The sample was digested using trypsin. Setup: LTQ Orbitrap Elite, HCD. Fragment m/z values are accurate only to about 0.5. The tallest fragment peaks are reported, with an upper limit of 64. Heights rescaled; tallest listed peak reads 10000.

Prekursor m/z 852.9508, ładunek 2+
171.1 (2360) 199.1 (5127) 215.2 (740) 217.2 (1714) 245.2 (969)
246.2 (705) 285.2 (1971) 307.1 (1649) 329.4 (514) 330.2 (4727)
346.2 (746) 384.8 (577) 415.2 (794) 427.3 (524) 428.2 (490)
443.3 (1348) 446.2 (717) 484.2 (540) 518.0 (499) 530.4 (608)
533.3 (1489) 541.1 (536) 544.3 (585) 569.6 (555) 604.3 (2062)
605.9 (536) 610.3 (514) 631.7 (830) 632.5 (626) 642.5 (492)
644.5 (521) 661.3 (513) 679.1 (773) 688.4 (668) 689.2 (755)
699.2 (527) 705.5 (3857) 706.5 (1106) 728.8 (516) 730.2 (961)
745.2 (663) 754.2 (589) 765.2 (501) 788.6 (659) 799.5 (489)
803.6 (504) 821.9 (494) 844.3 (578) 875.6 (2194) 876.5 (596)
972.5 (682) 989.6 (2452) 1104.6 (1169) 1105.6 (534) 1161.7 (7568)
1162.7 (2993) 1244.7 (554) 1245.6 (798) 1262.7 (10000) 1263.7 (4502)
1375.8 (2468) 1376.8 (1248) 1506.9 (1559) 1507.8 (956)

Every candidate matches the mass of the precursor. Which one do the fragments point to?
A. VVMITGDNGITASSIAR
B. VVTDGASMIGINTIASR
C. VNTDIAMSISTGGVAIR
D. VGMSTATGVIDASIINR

VVMITGDNGITASSIAR, listed as A.

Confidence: 0.99
Assignments: 171.1 a2; 199.1 b2; 330.2 b3; 443.3 b4; 446.2 y4; 533.3 y5; 544.3 b5; 604.3 y6; 631.7 y13++; 705.5 y7; 706.5 y7 M+1; 803.6 y16++; 875.6 y9; 876.5 y9 M+1; 989.6 y10; 1104.6 y11; 1105.6 y11 M+1; 1161.7 y12; 1162.7 y12 M+1; 1244.7 y13-H2O; 1245.6 y13-NH3; 1262.7 y13; 1263.7 y13 M+1; 1375.8 y14; 1376.8 y14 M+1; 1506.9 y15; 1507.8 y15 M+1